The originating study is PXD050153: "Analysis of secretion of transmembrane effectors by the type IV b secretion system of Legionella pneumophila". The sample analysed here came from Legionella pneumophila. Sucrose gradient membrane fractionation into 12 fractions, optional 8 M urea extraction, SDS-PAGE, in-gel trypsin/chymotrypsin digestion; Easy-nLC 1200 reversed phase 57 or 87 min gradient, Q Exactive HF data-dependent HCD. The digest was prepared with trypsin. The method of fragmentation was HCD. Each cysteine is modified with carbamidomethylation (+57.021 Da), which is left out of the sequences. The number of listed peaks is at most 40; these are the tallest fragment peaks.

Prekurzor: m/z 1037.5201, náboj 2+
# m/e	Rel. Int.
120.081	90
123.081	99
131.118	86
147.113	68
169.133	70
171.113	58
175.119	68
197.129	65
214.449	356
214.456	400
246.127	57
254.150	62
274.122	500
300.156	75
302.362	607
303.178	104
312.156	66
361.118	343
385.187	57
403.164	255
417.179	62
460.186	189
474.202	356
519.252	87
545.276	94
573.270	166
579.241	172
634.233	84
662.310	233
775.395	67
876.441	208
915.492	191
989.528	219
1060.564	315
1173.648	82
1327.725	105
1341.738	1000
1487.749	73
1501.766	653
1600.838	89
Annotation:
175.119  y1
303.178  y2
519.252  y4
662.310  y5
775.395  y6
876.441  y7
989.528  y8
1060.564  y9
1173.648  y10
1341.738  y12
1501.766  y13
1600.838  y14
274.122  b2
403.164  b3
474.202  b4
573.270  b5
246.127  a2
545.276  a5
171.113  int AV
300.156  int EAV
361.118  int CEA
460.186  int CEAV
Match: LCEAVCPALAITIE(me)SEQR 85%
Modified residues: methylation on E14
Formula: C87H148N24O30S2
Calculated monoisotopic mass: 2073.0235 Da
Mass error: +1.1 ppm
Bond coverage: 14 of 17
Protein's organism: Legionella pneumophila
Precursor neutral mass: 2073.026 Da
Order not fixed by the main ion series: L1-C2, P7-A8, S15-E16